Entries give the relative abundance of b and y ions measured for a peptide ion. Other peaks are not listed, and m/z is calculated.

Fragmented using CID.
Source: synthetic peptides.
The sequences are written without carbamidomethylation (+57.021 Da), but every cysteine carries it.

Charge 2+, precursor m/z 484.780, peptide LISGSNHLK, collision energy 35
147.1128	18	y1
227.1754	270	b2
256.1530	5	y4 2+
260.1969	27	y2
299.6690	11	y5 2+
314.2074	30	b3
328.1797	7	y6 2+
355.1850	30	b7 2+
371.6957	308	y7 2+
397.2558	31	y3
428.2378	129	y8 2+
458.2609	51	b5
511.2987	31	y4
572.3038	18	b6
598.3307	43	y5
655.3522	73	y6
709.3628	29	b7
742.3842	999	y7
822.4468	87	b8
855.4683	16	y8

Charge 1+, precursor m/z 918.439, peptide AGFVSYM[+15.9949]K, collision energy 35
276.1343	96	b3
294.1482	282	y2
375.2027	81	b4
457.2115	379	y3
462.2347	181	b5
544.2436	999	y4
625.2980	374	b6
643.3120	322	y5
772.3334	321	b7
790.3804	386	y6
847.4019	46	y7

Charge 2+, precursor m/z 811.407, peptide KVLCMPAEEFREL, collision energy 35
228.1707	1	b2
261.1445	1	y2
341.2547	27	b3
365.1929	1	b6 2+
417.2456	26	y3
447.2218	1	y7 2+
465.2328	5	b8 2+
495.7482	17	y8 2+
501.2854	25	b4
561.2684	12	y9 2+
564.3140	181	y4
603.2883	1	b10 2+
632.3259	167	b5
641.2838	8	y10 2+
681.3389	80	b11 2+
693.3566	109	y5
697.8258	20	y11 2+
729.3786	12	b6
745.8602	85	b12 2+
747.3600	24	y12 2+
800.4157	17	b7
822.3992	41	y6
893.4363	45	y7
929.4583	64	b8
990.4891	999	y8
1058.5009	113	b9
1121.5295	289	y9
1205.5693	26	b10
1281.5602	241	y10
1361.6704	2	b11
1394.6443	281	y11
1490.7130	1	b12
1493.7126	85	y12